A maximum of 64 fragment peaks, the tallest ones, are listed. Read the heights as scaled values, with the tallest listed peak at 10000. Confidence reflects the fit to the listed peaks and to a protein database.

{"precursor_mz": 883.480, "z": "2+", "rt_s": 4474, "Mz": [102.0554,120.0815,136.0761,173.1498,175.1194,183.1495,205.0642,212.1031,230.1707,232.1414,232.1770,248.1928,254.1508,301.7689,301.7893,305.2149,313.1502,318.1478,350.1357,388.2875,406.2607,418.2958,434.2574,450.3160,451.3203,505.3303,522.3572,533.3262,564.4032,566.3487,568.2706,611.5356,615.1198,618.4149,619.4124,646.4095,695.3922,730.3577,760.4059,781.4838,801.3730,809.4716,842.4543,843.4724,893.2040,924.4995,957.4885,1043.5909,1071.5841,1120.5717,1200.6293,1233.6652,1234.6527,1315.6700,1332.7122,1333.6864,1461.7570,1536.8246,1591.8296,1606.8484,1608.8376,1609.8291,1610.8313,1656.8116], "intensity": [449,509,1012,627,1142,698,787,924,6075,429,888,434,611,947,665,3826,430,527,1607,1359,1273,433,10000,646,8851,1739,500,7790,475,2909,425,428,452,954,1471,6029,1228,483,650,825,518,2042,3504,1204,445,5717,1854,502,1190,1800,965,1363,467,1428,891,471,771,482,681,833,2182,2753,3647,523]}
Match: (tmtpro)-EVLYDFEDK(tmtpro)
Conf.: very strong
Mods: a TMTpro tag on the N-terminus and a TMTpro tag on K9
Chemical formula: C69[13C]14H126N12[15N]4O25
Theoretical neutral mass: 1764.9431 Da
Backbone bonds with an ion: 8 of 8
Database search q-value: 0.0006
Observed mass: 1764.945 Da
Residues the ladder does not order: none
What each peak is: 102.0554 imm(E) | 120.0815 imm(F) | 136.0761 imm(Y) | 305.2149 cleaved tag | 406.2607 a1 | 434.2574 b1 | 451.3203 y1 | 505.3303 a2 | 533.3262 b2 | 566.3487 y2 | 618.4149 a3 | 646.4095 b3 | 695.3922 y3 | 781.4838 a4 | 809.4716 b4 | 842.4543 y4 | 924.4995 b5 | 957.4885 y5 | 1071.5841 b6 | 1200.6293 b7 | 1315.6700 y8-17 | 1332.7122 y8

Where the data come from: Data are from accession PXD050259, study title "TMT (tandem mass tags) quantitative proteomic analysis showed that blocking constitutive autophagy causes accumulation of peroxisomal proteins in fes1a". The biological material was derived from Arabidopsis thaliana. The sample: material: seedlings; medium: MS solid medium. The digesting enzyme was trypsin. The instrument was Q Exactive HF, and the fragmentation method was HCD.